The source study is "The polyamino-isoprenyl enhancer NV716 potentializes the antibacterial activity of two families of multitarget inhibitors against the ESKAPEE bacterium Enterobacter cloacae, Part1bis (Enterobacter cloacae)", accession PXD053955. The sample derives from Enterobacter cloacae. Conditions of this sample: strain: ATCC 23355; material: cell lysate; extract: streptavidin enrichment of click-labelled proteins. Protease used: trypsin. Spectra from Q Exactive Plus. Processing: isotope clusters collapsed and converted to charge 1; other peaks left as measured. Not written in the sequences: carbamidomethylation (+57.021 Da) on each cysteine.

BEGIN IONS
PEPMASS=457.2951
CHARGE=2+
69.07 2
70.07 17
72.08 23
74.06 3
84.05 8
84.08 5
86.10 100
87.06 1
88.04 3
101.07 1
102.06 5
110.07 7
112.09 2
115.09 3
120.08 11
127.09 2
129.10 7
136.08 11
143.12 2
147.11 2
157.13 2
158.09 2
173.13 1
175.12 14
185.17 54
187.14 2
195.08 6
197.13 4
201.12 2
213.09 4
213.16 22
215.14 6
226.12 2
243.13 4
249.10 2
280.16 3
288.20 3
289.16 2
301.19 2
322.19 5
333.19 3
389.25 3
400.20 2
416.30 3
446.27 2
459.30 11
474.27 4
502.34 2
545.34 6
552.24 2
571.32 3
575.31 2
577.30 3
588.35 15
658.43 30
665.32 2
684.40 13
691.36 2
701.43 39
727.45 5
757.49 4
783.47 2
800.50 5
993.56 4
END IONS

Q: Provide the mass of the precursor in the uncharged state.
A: Evaluating 2 × (m/z − 1.00728) gives 912.576 Da.

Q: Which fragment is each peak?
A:
86.10  imm L/I
185.17  a2
701.43  y7
72.08  imm V
213.16  b2
588.35  y6
175.12  y1
684.40  y7-NH3
215.14  TL internal
800.50  y8
197.13  TL-H2O internal
389.25  y3
571.32  y6-NH3
74.06  imm T
288.20  y2
158.09  y1-NH3
112.09  imm R-NH3
783.47  y8-NH3
446.27  y4
187.14  TL-CO internal

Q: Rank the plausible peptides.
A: LVIAAGTLR
Probability: 0.99
Alternative assignments: none